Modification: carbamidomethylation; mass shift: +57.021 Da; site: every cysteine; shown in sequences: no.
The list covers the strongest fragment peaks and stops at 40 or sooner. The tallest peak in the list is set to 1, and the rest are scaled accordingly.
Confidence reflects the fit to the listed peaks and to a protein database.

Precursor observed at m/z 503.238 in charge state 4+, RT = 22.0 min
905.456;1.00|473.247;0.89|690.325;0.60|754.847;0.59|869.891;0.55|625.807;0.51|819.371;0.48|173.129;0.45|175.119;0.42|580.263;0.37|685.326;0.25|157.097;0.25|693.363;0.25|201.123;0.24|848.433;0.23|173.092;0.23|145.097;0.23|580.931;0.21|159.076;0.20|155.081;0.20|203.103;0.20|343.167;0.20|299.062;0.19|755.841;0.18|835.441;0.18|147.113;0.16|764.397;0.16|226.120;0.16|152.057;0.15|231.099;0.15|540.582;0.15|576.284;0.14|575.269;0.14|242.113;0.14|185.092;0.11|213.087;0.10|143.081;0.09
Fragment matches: 175.119 = y_1; 473.247 = y_4; 685.326 = y_6; 343.167 = y_6^2; 625.807 = y_11^2; 690.325 = y_12^2; 754.847 = y_13^2; 819.371 = y_14^2; 869.891 = y_15^2; 580.263 = y_15^3; 201.123 = b_2; 173.129 = a_2; 145.097 = internal-AT-28; 155.081 = internal-AT-18; 157.097 = internal-PS-28; 159.076 = internal-SA; 173.092 = internal-AT; 185.092 = internal-PS; 203.103 = internal-TE-28; 213.087 = internal-PD; 231.099 = internal-TE
Top candidate: LSATEEETGNRHPDNPSR, confident, 99%
Monoisotopic mass: 2008.9199 Da
Bond coverage: 9 of 17
Species: Phaeocystis antarctica

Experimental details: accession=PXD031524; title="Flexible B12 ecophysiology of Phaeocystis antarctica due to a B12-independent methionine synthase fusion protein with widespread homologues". Sample organism: Phaeocystis antarctica. The protease used was trypsin. Measured on Q Exactive.